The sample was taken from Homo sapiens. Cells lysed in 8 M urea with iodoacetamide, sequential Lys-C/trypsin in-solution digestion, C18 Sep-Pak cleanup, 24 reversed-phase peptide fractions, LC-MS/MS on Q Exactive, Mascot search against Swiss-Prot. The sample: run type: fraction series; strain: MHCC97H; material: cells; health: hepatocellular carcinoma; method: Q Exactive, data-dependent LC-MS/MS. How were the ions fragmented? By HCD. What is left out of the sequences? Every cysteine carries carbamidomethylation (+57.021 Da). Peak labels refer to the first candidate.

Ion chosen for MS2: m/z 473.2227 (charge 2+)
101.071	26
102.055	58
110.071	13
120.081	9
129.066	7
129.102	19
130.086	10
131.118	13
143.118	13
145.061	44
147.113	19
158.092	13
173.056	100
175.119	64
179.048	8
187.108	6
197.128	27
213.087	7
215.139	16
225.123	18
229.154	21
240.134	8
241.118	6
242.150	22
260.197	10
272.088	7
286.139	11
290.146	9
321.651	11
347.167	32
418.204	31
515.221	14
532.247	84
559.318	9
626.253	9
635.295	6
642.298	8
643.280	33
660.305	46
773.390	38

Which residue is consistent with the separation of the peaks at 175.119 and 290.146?
The spacing of 115.027 matches aspartate (D), whose residue mass is 115.027.

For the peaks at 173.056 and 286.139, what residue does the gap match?
Observed difference: 113.083. Matching residue: leucine or isoleucine (L/I). Residue mass: 113.084.

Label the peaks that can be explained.
mz,ion
175.119,y1
290.146,y2
347.167,y3
418.204,y4
532.247,y5
660.305,y6
773.390,y7
173.056,b1
286.139,b2
158.092,y1-NH3
515.221,y5-NH3
642.298,y6-H2O
643.280,y6-NH3
321.651,y6-H2O++
145.061,a1
129.066,int AG
242.150,int LQ
101.071,immonium Q
102.055,immonium E

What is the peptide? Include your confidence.
[Carbamyl]-ELQNAGDR (0.99)